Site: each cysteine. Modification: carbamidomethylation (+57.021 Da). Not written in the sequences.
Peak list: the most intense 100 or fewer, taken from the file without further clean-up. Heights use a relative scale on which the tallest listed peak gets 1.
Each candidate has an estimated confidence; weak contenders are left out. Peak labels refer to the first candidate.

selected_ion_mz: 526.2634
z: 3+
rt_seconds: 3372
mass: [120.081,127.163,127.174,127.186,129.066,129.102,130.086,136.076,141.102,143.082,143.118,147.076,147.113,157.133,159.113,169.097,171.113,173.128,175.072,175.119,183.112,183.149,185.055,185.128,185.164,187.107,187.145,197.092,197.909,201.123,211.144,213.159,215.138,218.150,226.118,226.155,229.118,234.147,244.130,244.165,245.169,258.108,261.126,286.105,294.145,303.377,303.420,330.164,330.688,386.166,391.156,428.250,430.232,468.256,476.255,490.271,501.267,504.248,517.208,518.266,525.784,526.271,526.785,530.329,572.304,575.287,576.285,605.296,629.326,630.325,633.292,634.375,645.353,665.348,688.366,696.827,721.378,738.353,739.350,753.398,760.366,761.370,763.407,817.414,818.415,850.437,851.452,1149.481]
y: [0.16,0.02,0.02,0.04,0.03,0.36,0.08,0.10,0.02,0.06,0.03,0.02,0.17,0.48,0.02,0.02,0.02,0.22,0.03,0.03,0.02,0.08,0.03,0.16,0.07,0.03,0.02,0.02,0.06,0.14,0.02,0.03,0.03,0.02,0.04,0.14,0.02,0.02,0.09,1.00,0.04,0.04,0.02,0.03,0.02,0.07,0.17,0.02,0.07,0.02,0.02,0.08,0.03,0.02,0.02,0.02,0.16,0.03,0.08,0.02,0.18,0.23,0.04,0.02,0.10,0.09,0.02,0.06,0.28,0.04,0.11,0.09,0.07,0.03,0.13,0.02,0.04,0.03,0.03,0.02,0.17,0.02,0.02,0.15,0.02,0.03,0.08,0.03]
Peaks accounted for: {"129.066": "internal GA", "129.102": "y1-H2O+", "130.086": "y1-NH3+", "143.082": "internal AA", "147.113": "y1+", "157.133": "a2+", "185.128": "b2+", "201.123": "internal ID-CO", "226.155": "y2-H2O+", "229.118": "internal ID", "244.130": "internal DK", "244.165": "y2+", "245.169": "y2+ M+1", "258.108": "internal AAD", "261.126": "internal M(ox)I", "428.250": "b4+", "430.232": "y4+", "501.267": "y5+", "504.248": "internal IDKM(ox)", "518.266": "internal KM(ox)IE", "572.304": "y6+", "575.287": "b5+", "576.285": "b5+ M+1", "629.326": "y7+", "630.325": "y7+ M+1", "688.366": "b6+", "696.827": "y13++", "760.366": "y8+", "761.370": "y8+ M+1", "817.414": "b7+", "818.415": "b7+ M+1"}
Proposed sequence: AIDKM(ox)IEMGAAADPK - 0.99
Mods: oxidation on M5 | Calculated mass: 1575.7637 Da | Error: +3.0 ppm | Explained intensity: 59% | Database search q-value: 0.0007 | Neutral mass: 1575.768 Da | Residues whose order the peaks leave open: A1-I2, D3-K4, A12-D13

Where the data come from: Cleavage enzyme: trypsin. Note that fragmentation was by HCD.